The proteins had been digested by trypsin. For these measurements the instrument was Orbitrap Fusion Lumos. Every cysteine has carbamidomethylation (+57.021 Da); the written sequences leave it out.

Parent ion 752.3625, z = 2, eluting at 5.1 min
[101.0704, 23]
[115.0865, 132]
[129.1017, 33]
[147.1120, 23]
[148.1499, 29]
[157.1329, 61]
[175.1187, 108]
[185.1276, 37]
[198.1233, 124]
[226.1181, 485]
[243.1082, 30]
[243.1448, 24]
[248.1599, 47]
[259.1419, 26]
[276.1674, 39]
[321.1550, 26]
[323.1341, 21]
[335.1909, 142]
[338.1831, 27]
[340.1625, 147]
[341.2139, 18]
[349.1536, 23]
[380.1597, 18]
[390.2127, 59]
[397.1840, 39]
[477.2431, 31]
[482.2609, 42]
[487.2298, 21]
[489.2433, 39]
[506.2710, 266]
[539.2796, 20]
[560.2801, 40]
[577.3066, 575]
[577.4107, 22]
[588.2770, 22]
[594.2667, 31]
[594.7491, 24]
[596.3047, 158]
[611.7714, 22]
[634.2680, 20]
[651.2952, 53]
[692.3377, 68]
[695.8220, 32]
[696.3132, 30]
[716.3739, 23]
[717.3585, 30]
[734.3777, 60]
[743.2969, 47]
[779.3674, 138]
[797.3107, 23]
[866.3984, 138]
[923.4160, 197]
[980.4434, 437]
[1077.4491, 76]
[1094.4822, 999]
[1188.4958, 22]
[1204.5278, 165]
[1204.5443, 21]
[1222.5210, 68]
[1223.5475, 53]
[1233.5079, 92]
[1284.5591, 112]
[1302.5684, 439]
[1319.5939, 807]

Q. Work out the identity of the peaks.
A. 175.1187 -> y1 +R | 338.1831 -> y2 +Y | 506.2710 -> y4 +PA | 577.3066 -> y5 +A | 692.3377 -> y6 +D | 779.3674 -> y7 +S | 866.3984 -> y8 +S | 923.4160 -> y9 +G | 980.4434 -> y10 +G | 1094.4822 -> y11 +N | 611.7714 -> y12^2+ +Q | 1319.5939 -> y13 +P | 695.8220 -> y14^2+ +A | 185.1276 -> b2 +LA | 321.1550 -> y2-NH3 | 489.2433 -> y4-NH3 | 560.2801 -> y5-NH3 | 1077.4491 -> y11-NH3 | 1204.5278 -> y12-H2O | 1302.5684 -> y13-NH3 | 651.2952 -> y13-H2O^2+ | 157.1329 -> a2 | 198.1233 -> internal PQ-CO | 226.1181 -> internal PQ | 243.1082 -> internal QN | 340.1625 -> internal PQN | 397.1840 -> internal PQNG | 101.0704 -> imm. Q

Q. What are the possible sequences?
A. LAPQNGGSSDAPAYR
Estimated probability: 99%

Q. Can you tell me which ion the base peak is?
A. mz=1094.4822; ion=y11; description=the last 11 residues (NGGSSDAPAYR), charge 1+

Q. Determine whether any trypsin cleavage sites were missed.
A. No, none.

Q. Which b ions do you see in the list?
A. b2.